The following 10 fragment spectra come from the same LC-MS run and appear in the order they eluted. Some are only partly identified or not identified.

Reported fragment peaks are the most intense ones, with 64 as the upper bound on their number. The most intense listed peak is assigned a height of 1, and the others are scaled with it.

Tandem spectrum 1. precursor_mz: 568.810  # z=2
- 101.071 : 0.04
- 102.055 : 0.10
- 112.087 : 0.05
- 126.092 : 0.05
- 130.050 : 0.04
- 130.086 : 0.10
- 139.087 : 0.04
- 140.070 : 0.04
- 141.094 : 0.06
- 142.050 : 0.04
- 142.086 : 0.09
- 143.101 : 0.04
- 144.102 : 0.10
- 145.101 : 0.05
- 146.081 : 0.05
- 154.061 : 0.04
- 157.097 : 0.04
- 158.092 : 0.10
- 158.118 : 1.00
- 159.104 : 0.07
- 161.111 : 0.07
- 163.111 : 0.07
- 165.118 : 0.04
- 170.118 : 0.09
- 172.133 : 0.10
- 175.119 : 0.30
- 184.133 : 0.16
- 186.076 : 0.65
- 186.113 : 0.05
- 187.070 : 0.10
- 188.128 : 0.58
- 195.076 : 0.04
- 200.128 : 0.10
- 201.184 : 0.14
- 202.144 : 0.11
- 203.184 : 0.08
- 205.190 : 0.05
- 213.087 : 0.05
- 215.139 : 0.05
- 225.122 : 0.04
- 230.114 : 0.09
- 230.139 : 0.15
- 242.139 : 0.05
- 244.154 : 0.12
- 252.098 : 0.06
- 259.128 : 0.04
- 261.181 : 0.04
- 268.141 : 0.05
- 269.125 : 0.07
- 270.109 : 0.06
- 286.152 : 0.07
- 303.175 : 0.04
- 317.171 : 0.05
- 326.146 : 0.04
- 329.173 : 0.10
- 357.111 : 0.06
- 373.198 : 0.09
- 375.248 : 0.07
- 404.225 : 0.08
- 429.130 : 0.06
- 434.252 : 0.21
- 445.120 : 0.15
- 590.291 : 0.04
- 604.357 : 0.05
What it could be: {"(itraq8)-ELGETQR": "90%"}
Elemental formula: C40[13C]7H81N14[15N]O17
Monoisotopic mass: 1135.6140 Da
Intensity explained: 16%
Source protein: ATP-dependent RNA helicase DHX30 (Dhx30, Q5BJS0)
Assignments: imm(Q) 101.071, imm(E) 102.055, imm(R-NH3) 112.087, y1-NH3 158.092, y1 175.119, y2-NH3 286.152, y2 303.175, y3 404.225, b1 434.252, y5 590.291, b3 604.357

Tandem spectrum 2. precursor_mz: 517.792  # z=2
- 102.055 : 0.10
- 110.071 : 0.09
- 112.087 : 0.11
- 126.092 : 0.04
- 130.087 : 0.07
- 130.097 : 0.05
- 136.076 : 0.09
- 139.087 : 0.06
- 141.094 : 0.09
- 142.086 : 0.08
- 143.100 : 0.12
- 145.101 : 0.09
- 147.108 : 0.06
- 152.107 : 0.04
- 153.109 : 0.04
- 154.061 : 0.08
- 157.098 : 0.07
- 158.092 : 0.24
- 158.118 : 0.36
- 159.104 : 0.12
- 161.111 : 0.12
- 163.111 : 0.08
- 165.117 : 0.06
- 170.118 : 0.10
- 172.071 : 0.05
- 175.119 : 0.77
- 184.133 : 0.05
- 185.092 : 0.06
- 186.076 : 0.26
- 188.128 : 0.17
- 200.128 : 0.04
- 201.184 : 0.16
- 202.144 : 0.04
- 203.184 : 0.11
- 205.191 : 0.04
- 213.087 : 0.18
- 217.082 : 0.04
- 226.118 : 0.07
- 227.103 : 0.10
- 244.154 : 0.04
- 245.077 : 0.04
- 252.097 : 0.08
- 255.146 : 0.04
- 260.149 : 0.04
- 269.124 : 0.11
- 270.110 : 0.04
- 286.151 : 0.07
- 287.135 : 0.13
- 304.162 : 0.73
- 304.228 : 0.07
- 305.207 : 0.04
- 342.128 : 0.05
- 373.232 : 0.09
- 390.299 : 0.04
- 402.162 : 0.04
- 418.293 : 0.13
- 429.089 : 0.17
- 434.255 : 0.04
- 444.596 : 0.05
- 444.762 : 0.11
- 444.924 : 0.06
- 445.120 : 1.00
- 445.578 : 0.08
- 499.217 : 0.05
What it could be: no confident match

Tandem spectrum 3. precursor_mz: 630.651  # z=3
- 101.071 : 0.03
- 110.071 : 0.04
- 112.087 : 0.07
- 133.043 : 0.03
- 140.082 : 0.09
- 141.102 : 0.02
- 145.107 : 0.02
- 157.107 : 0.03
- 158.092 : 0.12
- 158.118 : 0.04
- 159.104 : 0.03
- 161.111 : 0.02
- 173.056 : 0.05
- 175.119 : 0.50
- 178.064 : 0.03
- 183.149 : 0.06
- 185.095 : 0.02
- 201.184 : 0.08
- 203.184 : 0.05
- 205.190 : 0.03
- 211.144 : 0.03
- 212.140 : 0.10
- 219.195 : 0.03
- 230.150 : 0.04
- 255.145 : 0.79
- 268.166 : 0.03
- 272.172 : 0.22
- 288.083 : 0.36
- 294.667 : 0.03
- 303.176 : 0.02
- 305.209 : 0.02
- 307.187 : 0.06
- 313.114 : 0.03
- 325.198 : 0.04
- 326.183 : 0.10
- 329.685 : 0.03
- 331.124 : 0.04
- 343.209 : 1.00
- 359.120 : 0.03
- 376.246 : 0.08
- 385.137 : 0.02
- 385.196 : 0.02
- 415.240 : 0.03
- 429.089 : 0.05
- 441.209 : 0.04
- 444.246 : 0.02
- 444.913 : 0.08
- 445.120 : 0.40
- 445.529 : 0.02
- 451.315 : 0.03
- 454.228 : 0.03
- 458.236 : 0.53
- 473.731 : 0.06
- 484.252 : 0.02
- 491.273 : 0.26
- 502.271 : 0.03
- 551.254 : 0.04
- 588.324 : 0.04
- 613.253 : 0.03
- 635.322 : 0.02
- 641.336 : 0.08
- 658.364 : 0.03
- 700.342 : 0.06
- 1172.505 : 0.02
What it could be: {"(itraq8)-ADPLGADC(cam)QPETRR": "90%"}
Elemental formula: C70[13C]7H128N25[15N]O27S
Monoisotopic mass: 1888.9368 Da
Intensity explained: 25%
Source protein: Heparan-alpha-glucosaminide N-acetyltransferase (Hgsnat, A0A8I5ZT54)
Assignments: imm(Q) 101.071, imm(R-NH3) 112.087, imm(C(cam)) 133.043, y1-H2O 157.107, y1-NH3 158.092, y1 175.119, internal PLG 268.166, tag ion 305.209, y5^2 329.685, b1 376.246, y6-NH3^2 385.196, y3-NH3 415.240, internal PLGAD 454.228, y7^2 473.731, internal PETR 484.252, b2 491.273, b3 588.324, y5-NH3 641.336, y5 658.364, y12^2 700.342, y10-NH3 1172.505

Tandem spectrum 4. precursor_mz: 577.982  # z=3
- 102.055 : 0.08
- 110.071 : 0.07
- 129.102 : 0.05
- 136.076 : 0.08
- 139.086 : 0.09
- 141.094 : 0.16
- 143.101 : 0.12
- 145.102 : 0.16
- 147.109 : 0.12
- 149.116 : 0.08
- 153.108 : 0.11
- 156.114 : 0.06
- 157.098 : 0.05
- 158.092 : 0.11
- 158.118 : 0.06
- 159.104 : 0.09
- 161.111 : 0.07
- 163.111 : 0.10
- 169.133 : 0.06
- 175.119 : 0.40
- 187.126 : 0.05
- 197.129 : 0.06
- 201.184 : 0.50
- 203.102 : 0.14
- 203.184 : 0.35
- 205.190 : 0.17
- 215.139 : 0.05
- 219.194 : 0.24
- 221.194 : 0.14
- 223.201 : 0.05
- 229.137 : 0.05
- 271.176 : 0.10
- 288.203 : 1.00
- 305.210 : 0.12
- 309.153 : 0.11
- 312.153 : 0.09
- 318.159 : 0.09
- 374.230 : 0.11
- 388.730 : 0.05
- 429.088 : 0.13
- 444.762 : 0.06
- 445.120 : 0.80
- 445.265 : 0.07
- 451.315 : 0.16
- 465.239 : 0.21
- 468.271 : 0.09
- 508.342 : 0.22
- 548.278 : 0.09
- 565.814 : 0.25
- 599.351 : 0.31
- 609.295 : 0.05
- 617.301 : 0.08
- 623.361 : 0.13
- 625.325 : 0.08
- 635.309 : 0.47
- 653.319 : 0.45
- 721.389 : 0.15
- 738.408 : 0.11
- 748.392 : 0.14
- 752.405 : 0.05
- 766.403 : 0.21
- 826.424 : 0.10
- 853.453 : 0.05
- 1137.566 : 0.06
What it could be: unknown

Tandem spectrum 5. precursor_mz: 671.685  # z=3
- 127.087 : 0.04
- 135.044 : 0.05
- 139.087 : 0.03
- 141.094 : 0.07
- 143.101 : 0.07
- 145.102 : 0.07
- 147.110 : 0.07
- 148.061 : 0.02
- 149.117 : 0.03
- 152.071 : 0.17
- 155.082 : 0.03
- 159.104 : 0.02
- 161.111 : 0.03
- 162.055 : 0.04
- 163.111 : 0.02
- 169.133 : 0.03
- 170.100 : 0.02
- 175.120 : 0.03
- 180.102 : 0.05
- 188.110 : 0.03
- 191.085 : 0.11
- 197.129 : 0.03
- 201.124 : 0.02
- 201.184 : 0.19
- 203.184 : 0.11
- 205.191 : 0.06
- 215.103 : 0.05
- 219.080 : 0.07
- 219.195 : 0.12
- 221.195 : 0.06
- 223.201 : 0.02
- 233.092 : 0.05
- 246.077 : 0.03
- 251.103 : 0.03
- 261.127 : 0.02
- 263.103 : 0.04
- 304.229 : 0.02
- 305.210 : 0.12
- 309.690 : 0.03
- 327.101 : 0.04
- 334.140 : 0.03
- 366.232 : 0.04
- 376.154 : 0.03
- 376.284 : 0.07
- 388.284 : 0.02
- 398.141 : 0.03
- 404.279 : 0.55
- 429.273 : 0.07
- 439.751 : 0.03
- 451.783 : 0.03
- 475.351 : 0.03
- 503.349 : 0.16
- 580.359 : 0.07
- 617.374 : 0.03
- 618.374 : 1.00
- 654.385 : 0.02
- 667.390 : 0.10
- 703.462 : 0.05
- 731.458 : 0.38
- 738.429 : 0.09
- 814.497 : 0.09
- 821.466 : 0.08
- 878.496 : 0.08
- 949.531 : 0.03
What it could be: no confident match

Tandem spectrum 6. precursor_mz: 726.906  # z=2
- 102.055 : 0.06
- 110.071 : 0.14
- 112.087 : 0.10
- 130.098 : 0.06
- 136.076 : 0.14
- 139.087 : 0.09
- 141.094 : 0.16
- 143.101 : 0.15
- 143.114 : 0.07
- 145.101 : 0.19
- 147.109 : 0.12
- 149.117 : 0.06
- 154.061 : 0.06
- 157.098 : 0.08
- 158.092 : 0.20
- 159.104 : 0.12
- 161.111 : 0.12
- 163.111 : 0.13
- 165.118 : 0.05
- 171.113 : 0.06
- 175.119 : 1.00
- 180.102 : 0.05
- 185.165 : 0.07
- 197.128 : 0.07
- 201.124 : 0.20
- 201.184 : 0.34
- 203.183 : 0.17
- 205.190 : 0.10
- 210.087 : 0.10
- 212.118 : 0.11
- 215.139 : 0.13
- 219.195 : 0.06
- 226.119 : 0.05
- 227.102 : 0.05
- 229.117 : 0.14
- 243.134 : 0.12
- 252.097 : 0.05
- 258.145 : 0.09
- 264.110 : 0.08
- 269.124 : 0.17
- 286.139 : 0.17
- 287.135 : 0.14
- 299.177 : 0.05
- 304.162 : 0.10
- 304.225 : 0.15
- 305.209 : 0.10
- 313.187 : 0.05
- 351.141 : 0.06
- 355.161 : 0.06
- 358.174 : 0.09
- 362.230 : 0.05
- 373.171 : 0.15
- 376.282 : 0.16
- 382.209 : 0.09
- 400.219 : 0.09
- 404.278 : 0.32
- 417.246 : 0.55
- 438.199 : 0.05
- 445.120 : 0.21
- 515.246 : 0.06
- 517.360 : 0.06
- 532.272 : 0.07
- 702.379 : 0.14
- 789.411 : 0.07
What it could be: not identified

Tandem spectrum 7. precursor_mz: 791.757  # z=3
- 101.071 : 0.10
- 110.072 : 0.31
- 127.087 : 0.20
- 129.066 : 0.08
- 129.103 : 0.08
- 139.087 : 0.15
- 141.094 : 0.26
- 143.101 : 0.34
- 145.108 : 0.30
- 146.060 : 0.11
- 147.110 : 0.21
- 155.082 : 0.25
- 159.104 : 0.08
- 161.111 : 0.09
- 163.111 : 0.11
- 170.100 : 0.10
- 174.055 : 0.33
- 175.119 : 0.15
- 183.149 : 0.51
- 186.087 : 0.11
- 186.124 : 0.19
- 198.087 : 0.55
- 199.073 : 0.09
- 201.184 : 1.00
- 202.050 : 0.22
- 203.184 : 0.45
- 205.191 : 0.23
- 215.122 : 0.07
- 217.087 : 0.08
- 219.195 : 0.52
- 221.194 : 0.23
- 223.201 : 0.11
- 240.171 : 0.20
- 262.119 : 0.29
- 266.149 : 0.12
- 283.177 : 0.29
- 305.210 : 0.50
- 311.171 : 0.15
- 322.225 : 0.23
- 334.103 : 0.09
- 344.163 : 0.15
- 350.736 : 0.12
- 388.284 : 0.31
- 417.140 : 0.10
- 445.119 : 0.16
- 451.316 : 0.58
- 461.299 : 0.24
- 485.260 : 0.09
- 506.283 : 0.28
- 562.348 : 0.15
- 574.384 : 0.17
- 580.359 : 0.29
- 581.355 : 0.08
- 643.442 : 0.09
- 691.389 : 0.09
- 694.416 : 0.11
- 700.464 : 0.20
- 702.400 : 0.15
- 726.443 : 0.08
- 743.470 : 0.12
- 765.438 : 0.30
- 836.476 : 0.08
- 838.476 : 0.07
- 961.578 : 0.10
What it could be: no reliable match

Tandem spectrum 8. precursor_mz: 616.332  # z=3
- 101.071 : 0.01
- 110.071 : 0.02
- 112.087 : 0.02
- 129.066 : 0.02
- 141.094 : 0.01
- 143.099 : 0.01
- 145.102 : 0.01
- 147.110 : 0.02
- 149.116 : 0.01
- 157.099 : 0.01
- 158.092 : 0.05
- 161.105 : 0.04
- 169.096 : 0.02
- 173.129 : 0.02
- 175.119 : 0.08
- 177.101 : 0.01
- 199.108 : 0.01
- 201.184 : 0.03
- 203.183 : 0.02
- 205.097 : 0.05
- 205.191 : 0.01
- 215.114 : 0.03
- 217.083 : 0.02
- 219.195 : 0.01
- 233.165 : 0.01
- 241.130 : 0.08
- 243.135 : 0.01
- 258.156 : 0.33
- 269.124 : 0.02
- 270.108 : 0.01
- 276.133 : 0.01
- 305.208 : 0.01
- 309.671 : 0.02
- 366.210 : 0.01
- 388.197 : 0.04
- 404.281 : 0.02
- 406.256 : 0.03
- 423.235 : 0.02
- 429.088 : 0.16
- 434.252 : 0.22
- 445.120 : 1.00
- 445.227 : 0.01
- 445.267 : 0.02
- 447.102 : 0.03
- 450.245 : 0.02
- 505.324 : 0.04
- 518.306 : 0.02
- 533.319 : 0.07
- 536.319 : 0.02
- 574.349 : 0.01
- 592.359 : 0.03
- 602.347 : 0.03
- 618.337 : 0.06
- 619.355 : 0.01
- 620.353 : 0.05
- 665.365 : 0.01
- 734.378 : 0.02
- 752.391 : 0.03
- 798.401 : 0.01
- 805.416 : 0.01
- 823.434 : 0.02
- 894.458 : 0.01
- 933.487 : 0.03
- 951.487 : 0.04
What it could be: {"(itraq8)-TVSC(cam)AK(itraq8)GC(cam)AQR isolated at M+1": "80%"}
Assignments: imm(Q) 101.071, imm(R-NH3) 112.087, y1-NH3 158.092, y1 175.119, tag ion 305.208, b1 406.256, b2 505.324, b3-H2O 574.349, b3 592.359, b6-H2O^2 619.355, b4-H2O 734.378, b4 752.391, b5-H2O 805.416, b5 823.434

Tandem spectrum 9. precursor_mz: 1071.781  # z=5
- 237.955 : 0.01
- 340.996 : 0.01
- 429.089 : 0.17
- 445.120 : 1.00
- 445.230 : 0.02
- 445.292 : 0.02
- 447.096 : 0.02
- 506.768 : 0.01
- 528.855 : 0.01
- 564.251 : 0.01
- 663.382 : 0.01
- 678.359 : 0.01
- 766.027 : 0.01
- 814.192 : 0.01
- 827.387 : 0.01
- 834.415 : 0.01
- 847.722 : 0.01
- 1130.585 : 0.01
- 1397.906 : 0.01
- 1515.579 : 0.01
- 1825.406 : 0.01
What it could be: unidentified

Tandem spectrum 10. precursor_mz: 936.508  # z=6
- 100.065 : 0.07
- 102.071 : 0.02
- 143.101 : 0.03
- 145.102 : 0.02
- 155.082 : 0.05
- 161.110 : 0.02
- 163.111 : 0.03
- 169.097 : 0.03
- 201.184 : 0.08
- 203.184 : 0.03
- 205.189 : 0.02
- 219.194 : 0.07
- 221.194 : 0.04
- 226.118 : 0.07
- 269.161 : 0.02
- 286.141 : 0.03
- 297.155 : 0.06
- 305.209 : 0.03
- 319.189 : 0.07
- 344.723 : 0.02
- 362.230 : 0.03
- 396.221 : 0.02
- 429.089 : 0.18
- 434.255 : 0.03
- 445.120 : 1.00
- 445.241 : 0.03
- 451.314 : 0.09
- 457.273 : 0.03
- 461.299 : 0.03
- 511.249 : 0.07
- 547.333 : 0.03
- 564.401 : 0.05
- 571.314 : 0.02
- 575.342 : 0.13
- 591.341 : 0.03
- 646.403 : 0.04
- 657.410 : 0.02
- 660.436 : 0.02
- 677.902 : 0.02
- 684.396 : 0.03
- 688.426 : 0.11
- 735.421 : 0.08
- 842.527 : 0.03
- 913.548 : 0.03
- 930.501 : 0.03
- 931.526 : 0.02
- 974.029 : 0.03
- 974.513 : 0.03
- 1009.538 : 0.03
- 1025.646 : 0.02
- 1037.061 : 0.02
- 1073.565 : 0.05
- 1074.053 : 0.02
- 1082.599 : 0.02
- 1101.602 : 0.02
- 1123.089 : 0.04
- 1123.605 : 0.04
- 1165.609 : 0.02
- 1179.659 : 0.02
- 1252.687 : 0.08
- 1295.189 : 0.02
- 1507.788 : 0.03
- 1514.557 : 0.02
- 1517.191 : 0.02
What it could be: no reliable match

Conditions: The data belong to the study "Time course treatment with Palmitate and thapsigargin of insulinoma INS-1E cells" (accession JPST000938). The sample was taken from Rattus rattus. Experimental condition: material: INS-1E insulinoma cells; strain: INS-1E. Enzyme used for proteolysis: trypsin. Spectra were acquired by HCD fragmentation; the instrument was LTQ Orbitrap Velos.